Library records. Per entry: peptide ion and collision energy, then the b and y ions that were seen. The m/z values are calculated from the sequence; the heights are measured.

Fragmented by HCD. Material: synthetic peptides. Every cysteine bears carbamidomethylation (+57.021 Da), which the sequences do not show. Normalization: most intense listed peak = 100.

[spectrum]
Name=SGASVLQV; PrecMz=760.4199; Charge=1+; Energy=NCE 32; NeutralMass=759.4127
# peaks
643.341,12 "b(7)"|515.282,48 "b(6)"|458.297,2 "y(4)"|402.198,100 "b(5)"|359.229,50 "y(3)"
303.130,64 "b(4)"|246.145,55 "y(2)"|216.098,52 "b(3)"|145.061,12 "b(2)"

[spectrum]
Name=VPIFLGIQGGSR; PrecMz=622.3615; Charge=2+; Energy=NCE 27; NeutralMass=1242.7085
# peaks
1144.647,8 "y(11)"|1047.595,34 "y(10)"|934.510,76 "y(9)"|868.529,3 "b(8)"|787.442,49 "y(8)"
740.471,3 "b(7)"|674.358,79 "y(7)"|627.386,4 "b(6)"|617.337,11 "y(6)"|572.827,100 "y(11)++"
570.365,14 "b(5)"|524.301,4 "y(10)++"|504.252,14 "y(5)"|467.759,3 "y(9)++"|457.281,16 "b(4)"
376.194,9 "y(4)"|319.172,2 "y(3)"|310.213,18 "b(3)"|197.128,27 "b(2)"|175.119,1 "y(1)"

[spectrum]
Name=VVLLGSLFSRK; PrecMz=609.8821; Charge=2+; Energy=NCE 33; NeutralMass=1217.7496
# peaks
1119.688,2 "y(10)"|1020.620,61 "y(9)"|907.536,58 "y(8)"|794.452,100 "y(7)"|737.430,15 "y(6)"
650.398,8 "y(5)"|560.348,7 "y(10)++"|537.314,11 "y(4)"|510.814,25 "y(9)++"|454.272,12 "y(8)++"
425.312,2 "b(4)"|397.730,5 "y(7)++"|390.246,4 "y(3)"|312.228,39 "b(3)"|303.214,1 "y(2)"
199.144,64 "b(2)"|147.113,3 "y(1)"

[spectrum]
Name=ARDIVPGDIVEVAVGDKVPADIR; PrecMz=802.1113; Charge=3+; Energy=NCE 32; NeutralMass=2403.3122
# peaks
1606.844,7 "b(16)"|1434.795,7 "b(14)"|1368.748,5 "y(13)"|1335.727,11 "b(13)"|1264.690,7 "b(12)"
1239.706,8 "y(12)"|1165.621,29 "b(11)"|1140.637,22 "y(11)"|1069.600,18 "y(10)"|1059.066,19 "b(21)++"
1036.579,8 "b(10)"|970.532,41 "y(9)"|937.510,32 "b(9)"|925.505,4 "y(18)++"|917.507,19 "b(18)++"
913.510,8 "y(8)"|824.426,33 "b(8)"|798.483,16 "y(7)"|684.878,4 "y(13)++"|670.388,15 "y(6)"
668.367,7 "b(13)++"|632.848,12 "b(12)++"|620.356,3 "y(12)++"|583.314,30 "b(11)++"|571.320,41 "y(5)"
570.822,5 "y(11)++"|555.325,34 "b(5)"|535.304,3 "y(10)++"|518.793,21 "b(10)++"|485.769,4 "y(9)++"
469.259,14 "b(9)++"|456.257,3 "b(4)"|412.717,4 "b(8)++"|355.203,3 "b(7)++"|288.203,100 "y(2)"
175.119,10 "y(1)"

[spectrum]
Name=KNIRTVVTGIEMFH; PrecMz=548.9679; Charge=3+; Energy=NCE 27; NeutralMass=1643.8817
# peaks
969.584,4 "b(9)"|933.450,5 "y(8)"|834.381,22 "y(7)"|811.515,9 "b(7)"|758.901,34 "y(13)++"
745.413,10 "b(13)++"|733.334,21 "y(6)"|712.446,9 "b(6)"|701.879,10 "y(12)++"|676.312,7 "y(5)"
671.879,6 "b(12)++"|645.337,2 "y(11)++"|606.359,19 "b(11)++"|563.228,18 "y(4)"|541.838,9 "b(10)++"
485.296,7 "b(9)++"|456.785,10 "b(8)++"|434.186,6 "y(3)"|417.694,8 "y(7)++"|406.261,22 "b(7)++"
367.171,3 "y(6)++"|356.727,7 "b(6)++"|338.660,2 "y(5)++"|303.145,13 "y(2)"|156.077,100 "y(1)"

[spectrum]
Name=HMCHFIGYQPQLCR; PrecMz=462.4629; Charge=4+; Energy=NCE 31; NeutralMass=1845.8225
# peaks
1046.433,7 "b(8)"|883.370,16 "b(7)"|826.349,11 "b(6)"|713.265,22 "b(5)"|673.345,60 "y(5)"
636.276,5 "b(10)++"|587.750,22 "b(9)++"|576.292,31 "y(4)"|566.196,34 "b(4)"|523.720,34 "b(8)++"
448.234,92 "y(3)"|442.189,100 "b(7)++"|429.137,2 "b(3)"|413.678,24 "b(6)++"|357.136,45 "b(5)++"
337.176,38 "y(5)++"|335.150,33 "y(2)"|283.602,14 "b(4)++"|269.107,5 "b(2)"|175.119,20 "y(1)"

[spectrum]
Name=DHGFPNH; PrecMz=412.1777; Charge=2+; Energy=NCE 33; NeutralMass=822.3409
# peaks
571.262,16 "y(5)"|554.236,12 "b(5)"|457.183,28 "b(4)"|367.172,50 "y(3)"|354.664,12 "y(6)++"
310.115,42 "b(3)"|270.120,14 "y(2)"|253.093,94 "b(2)"|156.077,100 "y(1)"

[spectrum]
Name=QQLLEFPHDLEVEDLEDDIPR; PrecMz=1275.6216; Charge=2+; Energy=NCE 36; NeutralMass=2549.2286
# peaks
1791.840,42 "y(15)"|1557.728,32 "y(13)"|1442.701,43 "y(12)"|1329.617,24 "y(11)"|1200.574,23 "y(10)"
1101.506,24 "y(9)"|972.463,11 "y(8)"|896.423,13 "y(15)++"|857.436,58 "y(7)"|847.897,23 "y(14)++"
615.310,32 "y(5)"|612.335,24 "b(5)"|500.283,67 "y(4)"|385.256,100 "y(3)"|370.208,32 "b(3)"
272.172,45 "y(2)"|257.124,57 "b(2)"|175.119,29 "y(1)"

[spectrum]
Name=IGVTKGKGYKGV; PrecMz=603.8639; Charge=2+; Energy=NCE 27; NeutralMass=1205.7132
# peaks
1093.636,3 "y(11)"|1036.615,1 "y(10)"|1032.620,1 "b(10)"|937.547,11 "y(9)"|904.525,7 "b(9)"
836.499,8 "y(8)"|741.462,1 "b(8)"|708.404,20 "y(7)"|684.440,4 "b(7)"|651.382,2 "y(6)"
556.345,2 "b(6)"|547.322,37 "y(11)++"|545.324,23 "b(11)++"|523.287,7 "y(5)"|518.811,16 "y(10)++"
516.814,100 "b(10)++"|499.324,6 "b(5)"|469.277,17 "y(9)++"|466.266,2 "y(4)"|418.753,1 "y(8)++"
371.229,8 "b(4)"|303.203,10 "y(3)"|270.181,7 "b(3)"|175.108,2 "y(2)"|171.113,6 "b(2)"

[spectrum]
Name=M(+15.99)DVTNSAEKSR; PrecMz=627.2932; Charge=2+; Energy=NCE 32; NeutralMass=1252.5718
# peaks
1106.544,8 "y(10)"|991.517,18 "y(9)"|892.448,100 "y(8)"|791.401,39 "y(7)"|677.358,24 "y(6)"
590.326,14 "y(5)"|553.775,4 "y(10)++"|519.289,8 "y(4)"|496.262,20 "y(9)++"|463.186,8 "b(4)"
446.728,14 "y(8)++"|396.204,4 "y(7)++"|390.246,12 "y(3)"|362.138,55 "b(3)"|263.070,51 "b(2)"
262.151,12 "y(2)"|175.119,14 "y(1)"

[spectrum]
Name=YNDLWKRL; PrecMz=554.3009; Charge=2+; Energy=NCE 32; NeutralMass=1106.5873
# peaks
944.531,48 "y(7)"|830.488,100 "y(6)"|715.461,51 "y(5)"|602.377,86 "y(4)"|488.754,6 "b(7)++"
472.769,39 "y(7)++"|416.298,34 "y(3)"|415.748,14 "y(6)++"|393.140,47 "b(3)"|358.234,5 "y(5)++"
288.203,20 "y(2)"|278.114,29 "b(2)"|132.102,10 "y(1)"

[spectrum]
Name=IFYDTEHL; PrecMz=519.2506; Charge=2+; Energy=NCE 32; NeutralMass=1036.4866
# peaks
924.410,48 "y(7)"|906.399,4 "b(7)"|777.341,100 "y(6)"|614.278,31 "y(5)"|499.251,22 "y(4)"
398.203,10 "y(3)"|269.161,67 "y(2)"|261.160,27 "b(2)"